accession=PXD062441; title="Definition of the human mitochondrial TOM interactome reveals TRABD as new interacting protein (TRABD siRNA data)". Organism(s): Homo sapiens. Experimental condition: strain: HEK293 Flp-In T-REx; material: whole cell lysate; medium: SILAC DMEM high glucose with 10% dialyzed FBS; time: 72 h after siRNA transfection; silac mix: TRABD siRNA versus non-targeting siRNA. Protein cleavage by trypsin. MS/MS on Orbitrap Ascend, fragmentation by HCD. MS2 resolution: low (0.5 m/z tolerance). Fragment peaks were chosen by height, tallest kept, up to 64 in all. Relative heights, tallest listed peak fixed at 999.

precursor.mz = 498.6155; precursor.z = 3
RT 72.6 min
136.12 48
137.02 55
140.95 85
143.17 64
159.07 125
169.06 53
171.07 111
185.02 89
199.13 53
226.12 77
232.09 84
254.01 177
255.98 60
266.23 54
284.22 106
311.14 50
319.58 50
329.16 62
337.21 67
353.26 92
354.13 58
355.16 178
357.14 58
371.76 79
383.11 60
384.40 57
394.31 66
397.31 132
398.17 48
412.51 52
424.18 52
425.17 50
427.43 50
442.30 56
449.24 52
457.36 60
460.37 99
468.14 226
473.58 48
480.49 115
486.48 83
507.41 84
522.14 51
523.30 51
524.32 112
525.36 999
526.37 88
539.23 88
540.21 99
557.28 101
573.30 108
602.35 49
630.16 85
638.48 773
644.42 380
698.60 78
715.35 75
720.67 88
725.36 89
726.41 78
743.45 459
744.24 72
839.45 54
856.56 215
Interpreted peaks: 185.02 y1 +R[Label:13C(6)15N(4)], 284.22 y2 +V, 355.16 y3 +A, 468.14 y4 +L, 525.36 y5 +G, 638.48 y6 +L, 329.16 b3 +QEA, 442.30 b4 +I, 557.28 b5 +D, 743.45 b6 +W, 856.56 b7 +L, 266.23 y2-H2O, 337.21 y3-H2O, 507.41 y5-H2O, 539.23 b5-H2O, 540.21 b5-NH3, 725.36 b6-H2O, 159.07 imm(W), 526.37 y5 13C
Rank 1: QEAIDWLLGLAVR[Label:13C(6)15N(4)] (confidence 99%)
PTMs: a heavy SILAC label on R13; Precursor mass error: -2.0 ppm; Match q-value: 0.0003; Species: Homo sapiens